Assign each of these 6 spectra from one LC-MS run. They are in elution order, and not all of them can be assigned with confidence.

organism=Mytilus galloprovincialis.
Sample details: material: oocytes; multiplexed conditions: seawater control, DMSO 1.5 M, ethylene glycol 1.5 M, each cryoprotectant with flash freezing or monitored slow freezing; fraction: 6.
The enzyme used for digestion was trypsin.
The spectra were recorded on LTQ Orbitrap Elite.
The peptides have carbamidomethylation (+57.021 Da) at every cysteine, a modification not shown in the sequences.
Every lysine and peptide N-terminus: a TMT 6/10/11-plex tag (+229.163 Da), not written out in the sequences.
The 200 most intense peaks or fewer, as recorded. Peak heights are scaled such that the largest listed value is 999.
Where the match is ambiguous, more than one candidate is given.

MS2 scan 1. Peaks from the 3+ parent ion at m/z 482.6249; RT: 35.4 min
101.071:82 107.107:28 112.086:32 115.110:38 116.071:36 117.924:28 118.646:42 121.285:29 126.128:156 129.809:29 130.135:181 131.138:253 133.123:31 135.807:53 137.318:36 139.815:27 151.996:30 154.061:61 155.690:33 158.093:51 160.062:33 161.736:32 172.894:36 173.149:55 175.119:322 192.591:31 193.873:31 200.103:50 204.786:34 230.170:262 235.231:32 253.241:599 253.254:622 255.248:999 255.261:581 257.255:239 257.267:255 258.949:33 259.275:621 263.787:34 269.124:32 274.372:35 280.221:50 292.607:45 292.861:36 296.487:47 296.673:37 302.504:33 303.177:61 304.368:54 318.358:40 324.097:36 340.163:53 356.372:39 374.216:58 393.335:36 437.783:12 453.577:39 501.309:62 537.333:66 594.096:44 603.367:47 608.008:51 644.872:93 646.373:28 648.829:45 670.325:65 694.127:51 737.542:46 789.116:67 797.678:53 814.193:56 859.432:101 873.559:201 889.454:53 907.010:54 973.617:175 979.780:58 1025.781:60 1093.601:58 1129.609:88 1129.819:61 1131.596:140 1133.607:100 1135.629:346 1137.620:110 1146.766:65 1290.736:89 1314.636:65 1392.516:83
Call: KATNQAAQR - probable
Modifications: only the fixed ones
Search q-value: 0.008
Protein's organism: Mytilus galloprovincialis
Peak identities:
m/z 101.071: Imm-Q
m/z 112.086: Imm-R-NH3
m/z 126.128: reporter
m/z 130.135: reporter
m/z 131.138: reporter
m/z 158.093: y1-NH3
m/z 175.119: y1
m/z 230.170: intact tag
m/z 303.177: y2
m/z 374.216: y3
m/z 501.309: b5^2
m/z 670.325: y6-NH3
m/z 859.432: y8
m/z 873.559: b4

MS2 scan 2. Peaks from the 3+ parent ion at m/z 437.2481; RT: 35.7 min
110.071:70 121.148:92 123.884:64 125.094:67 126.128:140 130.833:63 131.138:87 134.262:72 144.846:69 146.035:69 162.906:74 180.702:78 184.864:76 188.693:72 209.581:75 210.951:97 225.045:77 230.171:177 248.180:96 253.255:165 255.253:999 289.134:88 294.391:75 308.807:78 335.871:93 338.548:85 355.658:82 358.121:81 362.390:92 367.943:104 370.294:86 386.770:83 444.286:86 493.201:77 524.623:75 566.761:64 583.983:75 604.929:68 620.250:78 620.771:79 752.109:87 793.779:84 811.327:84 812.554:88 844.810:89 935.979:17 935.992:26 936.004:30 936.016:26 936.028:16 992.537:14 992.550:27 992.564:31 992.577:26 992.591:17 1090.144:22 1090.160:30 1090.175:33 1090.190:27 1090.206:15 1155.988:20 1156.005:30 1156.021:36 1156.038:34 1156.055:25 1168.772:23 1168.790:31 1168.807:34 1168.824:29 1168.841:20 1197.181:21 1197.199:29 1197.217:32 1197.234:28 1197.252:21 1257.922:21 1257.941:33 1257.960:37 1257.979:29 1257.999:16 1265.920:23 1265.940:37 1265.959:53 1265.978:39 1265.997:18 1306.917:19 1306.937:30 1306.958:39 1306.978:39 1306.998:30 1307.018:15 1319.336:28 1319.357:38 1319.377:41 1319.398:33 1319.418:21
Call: no confident match

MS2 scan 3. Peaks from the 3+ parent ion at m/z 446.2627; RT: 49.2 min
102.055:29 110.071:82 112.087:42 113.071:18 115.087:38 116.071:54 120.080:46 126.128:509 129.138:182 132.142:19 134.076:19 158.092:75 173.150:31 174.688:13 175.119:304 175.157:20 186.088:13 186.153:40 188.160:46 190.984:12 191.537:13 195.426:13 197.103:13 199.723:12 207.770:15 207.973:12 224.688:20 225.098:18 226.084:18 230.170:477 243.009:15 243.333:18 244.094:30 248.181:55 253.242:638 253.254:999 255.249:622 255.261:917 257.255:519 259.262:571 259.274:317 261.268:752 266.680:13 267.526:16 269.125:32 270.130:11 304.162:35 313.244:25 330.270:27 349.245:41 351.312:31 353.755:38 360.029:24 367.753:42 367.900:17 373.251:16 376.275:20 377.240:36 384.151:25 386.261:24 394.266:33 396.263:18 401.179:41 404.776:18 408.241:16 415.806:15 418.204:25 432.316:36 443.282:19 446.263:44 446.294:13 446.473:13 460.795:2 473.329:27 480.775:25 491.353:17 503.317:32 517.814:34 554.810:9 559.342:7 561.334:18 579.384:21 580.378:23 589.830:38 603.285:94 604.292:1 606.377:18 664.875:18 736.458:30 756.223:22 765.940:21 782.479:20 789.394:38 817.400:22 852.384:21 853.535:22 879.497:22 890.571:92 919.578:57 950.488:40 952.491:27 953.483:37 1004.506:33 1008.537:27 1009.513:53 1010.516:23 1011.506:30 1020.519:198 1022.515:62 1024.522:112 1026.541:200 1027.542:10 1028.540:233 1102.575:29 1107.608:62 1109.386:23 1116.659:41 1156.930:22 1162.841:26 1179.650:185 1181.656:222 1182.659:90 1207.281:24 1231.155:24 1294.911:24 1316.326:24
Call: FKGQNER - probable
Modifications: only the fixed ones
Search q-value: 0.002
Peak identities:
m/z 102.055: Imm-E
m/z 112.087: Imm-R-NH3
m/z 120.080: Imm-F
m/z 126.128: reporter
m/z 129.138: reporter
m/z 158.092: y1-NH3
m/z 175.119: y1
m/z 230.170: intact tag
m/z 304.162: y2
m/z 349.245: a1
m/z 367.753: b2^2
m/z 377.240: b1
m/z 396.263: b3^2
m/z 401.179: y3-NH3
m/z 418.204: y3
m/z 446.263: p^3
m/z 480.775: y6^2
m/z 603.285: y5
m/z 604.292: y5 iso1
m/z 919.578: b4

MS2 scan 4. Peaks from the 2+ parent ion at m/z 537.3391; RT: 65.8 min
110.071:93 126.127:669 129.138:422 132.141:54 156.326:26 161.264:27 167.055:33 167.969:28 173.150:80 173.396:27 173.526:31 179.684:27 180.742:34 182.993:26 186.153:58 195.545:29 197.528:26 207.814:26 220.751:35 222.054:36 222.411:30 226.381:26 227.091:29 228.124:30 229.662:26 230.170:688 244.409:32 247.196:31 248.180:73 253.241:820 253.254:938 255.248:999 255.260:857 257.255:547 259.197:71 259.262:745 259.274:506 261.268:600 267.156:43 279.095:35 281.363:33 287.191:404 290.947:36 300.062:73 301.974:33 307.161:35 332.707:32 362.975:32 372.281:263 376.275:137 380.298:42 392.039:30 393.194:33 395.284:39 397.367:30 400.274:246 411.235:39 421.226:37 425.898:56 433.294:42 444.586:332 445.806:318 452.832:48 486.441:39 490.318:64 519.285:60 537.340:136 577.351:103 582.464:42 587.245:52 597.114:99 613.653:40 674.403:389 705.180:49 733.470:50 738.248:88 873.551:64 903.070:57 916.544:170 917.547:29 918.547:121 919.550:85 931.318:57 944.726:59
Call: GLPGSGK - outside chance / GIPGSGK - outside chance
Peak identities for the leading candidate:
m/z 126.127: reporter
m/z 129.138: reporter
m/z 230.170: intact tag
m/z 259.197: a1
m/z 287.191: b1
m/z 372.281: a2
m/z 376.275: y1
m/z 400.274: b2
m/z 433.294: y2
m/z 537.340: p^2
m/z 577.351: y4
m/z 674.403: y5

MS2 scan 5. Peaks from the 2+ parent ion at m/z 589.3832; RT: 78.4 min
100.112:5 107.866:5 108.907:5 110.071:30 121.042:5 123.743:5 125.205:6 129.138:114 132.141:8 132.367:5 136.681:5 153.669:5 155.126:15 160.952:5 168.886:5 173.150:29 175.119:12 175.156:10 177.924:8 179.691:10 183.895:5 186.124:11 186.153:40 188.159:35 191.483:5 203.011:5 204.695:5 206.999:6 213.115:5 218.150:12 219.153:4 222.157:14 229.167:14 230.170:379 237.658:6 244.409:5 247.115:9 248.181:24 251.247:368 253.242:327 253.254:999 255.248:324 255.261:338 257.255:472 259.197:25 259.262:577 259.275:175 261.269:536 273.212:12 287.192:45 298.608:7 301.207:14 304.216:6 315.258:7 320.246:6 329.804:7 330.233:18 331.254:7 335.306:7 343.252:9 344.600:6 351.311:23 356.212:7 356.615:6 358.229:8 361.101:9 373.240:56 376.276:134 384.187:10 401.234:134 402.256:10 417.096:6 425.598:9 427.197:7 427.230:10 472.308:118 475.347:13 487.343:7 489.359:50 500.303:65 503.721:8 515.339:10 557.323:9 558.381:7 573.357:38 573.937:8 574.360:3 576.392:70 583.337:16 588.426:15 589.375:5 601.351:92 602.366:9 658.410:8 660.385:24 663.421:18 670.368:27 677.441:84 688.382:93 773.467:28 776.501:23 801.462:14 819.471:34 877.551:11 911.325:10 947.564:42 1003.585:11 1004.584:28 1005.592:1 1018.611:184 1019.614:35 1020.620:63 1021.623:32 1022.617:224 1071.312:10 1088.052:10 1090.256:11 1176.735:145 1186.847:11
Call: ATISTVK - probable
Modifications: only the fixed ones
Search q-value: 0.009
Protein's organism: Mytilus galloprovincialis
Peak identities:
m/z 129.138: reporter
m/z 230.170: intact tag
m/z 273.212: a1
m/z 301.207: b1
m/z 376.276: y1
m/z 402.256: b2
m/z 475.347: y2
m/z 487.343: a3
m/z 515.339: b3
m/z 558.381: y3-H2O
m/z 576.392: y3
m/z 602.366: b4
m/z 663.421: y4
m/z 776.501: y5
m/z 877.551: y6

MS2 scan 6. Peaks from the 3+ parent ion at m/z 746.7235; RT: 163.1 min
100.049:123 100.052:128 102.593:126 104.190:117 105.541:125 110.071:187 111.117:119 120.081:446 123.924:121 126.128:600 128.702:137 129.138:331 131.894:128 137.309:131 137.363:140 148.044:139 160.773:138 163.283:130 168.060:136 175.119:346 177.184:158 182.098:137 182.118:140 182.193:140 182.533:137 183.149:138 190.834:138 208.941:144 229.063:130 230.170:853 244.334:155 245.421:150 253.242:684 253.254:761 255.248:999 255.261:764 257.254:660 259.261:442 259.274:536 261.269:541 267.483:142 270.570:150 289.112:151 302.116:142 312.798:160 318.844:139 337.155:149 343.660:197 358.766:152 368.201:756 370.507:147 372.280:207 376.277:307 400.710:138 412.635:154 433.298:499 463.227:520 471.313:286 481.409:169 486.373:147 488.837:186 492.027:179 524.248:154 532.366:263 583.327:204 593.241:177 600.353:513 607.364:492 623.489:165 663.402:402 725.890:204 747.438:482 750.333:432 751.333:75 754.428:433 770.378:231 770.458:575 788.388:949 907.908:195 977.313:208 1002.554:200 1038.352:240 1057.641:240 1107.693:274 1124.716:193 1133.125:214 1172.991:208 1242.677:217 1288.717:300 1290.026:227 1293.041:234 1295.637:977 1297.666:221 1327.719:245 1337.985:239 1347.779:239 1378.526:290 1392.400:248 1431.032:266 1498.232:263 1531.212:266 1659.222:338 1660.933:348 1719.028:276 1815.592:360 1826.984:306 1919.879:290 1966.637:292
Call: LYTFFTGSDGQEMVGK - probable
Modifications: only the fixed ones
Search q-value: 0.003
Protein's organism: Mytilus galloprovincialis
Peak identities:
m/z 120.081: Imm-F
m/z 126.128: reporter
m/z 129.138: reporter
m/z 230.170: intact tag
m/z 376.277: y1
m/z 433.298: y2
m/z 532.366: y3
m/z 607.364: b3
m/z 663.402: y4
m/z 754.428: b4
m/z 1002.554: b6